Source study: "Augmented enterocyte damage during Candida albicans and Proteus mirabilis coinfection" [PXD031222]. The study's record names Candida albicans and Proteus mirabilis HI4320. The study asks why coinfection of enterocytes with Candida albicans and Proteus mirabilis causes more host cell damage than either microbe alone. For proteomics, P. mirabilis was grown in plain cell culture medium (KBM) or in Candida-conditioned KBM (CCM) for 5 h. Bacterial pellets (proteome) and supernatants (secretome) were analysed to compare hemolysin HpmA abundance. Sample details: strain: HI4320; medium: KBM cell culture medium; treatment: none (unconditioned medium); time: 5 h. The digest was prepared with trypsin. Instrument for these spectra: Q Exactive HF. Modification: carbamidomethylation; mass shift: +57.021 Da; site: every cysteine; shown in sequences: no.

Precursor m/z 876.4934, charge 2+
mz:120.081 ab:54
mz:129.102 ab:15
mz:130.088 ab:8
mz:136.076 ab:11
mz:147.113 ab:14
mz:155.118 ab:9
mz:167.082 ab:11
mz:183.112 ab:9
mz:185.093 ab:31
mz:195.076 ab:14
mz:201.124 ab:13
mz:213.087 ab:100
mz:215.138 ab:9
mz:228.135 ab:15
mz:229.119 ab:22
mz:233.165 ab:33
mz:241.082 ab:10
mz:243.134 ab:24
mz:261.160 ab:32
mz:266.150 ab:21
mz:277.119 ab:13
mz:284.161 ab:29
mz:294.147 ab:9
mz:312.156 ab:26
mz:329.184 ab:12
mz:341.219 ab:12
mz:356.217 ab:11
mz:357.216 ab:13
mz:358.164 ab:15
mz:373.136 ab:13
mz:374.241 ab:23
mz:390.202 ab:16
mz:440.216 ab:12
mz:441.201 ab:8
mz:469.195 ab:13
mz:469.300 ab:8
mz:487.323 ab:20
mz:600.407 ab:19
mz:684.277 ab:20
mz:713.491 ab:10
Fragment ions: [(129.10, "y_1-H2O"), (130.09, "y_1-NH3"), (147.11, "y_1"), (185.09, "a_2"), (195.08, "b_2-H2O"), (201.12, "internal DI-CO"), (213.09, "b_2"), (215.14, "internal LE-CO"), (228.14, "internal VQ"), (229.12, "internal DI"), (243.13, "internal LE"), (284.16, "a_3"), (294.15, "b_3-H2O"), (312.16, "b_3"), (341.22, "internal LLN"), (356.22, "internal ILE"), (357.22, "y_3-NH3"), (373.14, "internal QED"), (374.24, "y_3"), (440.22, "b_4"), (469.30, "internal ILEI"), (487.32, "y_4"), (600.41, "y_5"), (684.28, "b_6"), (713.49, "y_6")]
Matches:
1. [Delta:H(2)C(2)]-EGVQEDILEILLNLK (fairly high, 90%)
Modified residues: an acetaldehyde adduct on the N-terminus | Theoretical neutral mass: 1750.9717 Da | Mass error: +0.3 ppm | Cleavages seen: 9 of 14 | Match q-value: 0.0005 | Neutral mass: 1750.972 Da | Residues the ladder does not order: E1-G2, E5-D6, I7-E9, N13-L14